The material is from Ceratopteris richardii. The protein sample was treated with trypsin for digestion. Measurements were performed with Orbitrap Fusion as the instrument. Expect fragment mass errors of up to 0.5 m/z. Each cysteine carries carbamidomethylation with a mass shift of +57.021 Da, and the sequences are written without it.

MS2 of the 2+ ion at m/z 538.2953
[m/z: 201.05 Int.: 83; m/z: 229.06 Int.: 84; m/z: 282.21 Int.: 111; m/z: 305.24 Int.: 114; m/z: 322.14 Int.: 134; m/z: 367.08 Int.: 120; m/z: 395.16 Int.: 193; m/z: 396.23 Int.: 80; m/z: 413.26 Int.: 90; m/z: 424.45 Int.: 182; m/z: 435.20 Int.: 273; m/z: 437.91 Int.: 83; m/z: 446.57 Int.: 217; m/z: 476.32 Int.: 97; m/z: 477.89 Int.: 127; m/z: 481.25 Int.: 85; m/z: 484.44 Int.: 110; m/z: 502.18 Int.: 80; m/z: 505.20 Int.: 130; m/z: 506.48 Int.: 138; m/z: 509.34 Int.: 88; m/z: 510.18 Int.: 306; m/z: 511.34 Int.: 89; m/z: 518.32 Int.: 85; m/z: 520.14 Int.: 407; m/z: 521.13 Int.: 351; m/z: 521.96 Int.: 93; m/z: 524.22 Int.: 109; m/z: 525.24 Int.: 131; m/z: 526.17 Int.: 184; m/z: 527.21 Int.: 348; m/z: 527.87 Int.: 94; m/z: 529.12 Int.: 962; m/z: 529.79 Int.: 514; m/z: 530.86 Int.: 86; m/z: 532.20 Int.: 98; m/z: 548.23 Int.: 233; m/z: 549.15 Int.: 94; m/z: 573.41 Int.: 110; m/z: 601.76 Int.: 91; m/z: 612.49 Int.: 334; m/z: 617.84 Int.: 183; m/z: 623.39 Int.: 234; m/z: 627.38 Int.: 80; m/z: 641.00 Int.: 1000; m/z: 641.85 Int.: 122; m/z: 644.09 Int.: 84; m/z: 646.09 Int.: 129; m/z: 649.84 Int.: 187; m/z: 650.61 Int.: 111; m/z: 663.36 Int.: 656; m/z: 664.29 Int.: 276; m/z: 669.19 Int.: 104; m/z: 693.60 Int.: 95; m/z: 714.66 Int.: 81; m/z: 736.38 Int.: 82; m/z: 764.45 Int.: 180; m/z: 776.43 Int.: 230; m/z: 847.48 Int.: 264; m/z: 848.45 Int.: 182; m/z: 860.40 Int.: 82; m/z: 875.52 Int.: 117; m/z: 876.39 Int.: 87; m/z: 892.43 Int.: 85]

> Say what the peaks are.
322.14: y2 | 435.20: y3 | 548.23: y4 | 663.36: y5 | 776.43: y6 | 847.48: y7 | 424.45: y7 2+ | 229.06: b2 | 413.26: b4 | 282.21: b3-H2O | 510.18: b5-H2O | 623.39: b6-H2O | 736.38: b7-H2O | 201.05: a2 | 529.12: precursor-H2O 2+ | 511.34: b5-H2O 13C | 549.15: y4 13C | 664.29: y5 13C | 848.45: y7 13C

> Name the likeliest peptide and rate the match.
1) EVALDILM[+15.9949]R (0.99)

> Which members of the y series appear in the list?
y2, y3, y4, y5, y6 and y7.

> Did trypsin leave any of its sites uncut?
Missed cleavages: none.

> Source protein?
DUF1995 domain-containing protein (KP509_21G047400, A0A8T2SA16), residues 309 to 317.